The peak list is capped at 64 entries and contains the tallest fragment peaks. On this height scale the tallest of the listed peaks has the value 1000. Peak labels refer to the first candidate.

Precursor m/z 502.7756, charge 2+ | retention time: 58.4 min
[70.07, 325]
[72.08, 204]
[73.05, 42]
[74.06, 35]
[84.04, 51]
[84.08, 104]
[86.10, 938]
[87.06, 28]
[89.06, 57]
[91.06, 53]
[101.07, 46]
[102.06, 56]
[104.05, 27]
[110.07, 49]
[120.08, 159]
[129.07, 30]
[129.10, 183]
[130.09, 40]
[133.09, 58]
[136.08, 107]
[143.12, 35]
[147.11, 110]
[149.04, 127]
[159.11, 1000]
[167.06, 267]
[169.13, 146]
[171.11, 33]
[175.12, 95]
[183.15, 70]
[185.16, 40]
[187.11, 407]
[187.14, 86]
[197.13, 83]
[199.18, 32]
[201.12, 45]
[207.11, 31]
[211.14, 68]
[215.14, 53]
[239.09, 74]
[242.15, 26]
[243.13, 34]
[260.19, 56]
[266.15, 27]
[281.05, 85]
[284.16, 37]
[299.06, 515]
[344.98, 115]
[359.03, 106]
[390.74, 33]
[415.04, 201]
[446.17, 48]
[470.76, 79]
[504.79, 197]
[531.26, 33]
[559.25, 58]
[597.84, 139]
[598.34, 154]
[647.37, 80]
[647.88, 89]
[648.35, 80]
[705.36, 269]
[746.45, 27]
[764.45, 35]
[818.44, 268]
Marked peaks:
y1 +K	147.11
y2 +L	260.19
y7	705.36
y8 +L	818.44
b2 +SV	187.11
y1-H2O	129.10
y1-NH3	130.09
a2	159.11
internal-LG-CO	143.12
internal-LG	171.11
imm(V)	72.08
imm(K-NH3)	84.08
imm(L/I)	86.10
Assignment: SVLGGDCLLK, 90%
Modifications: none
Theoretical neutral mass: 1003.5372 Da
Mass error: -0.6 ppm
Share of listed intensity explained: 45%
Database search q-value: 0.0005
Taxon: Homo sapiens
Observed mass: 1003.537 Da

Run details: Source organism: Homo sapiens. Recorded for this sample: strain: HEK293; material: cell lysate; extract: GFP-Trap affinity pull-down. For digestion, trypsin was used. Mass spectrometer: Q Exactive HF-X. Fragmentation method: HCD.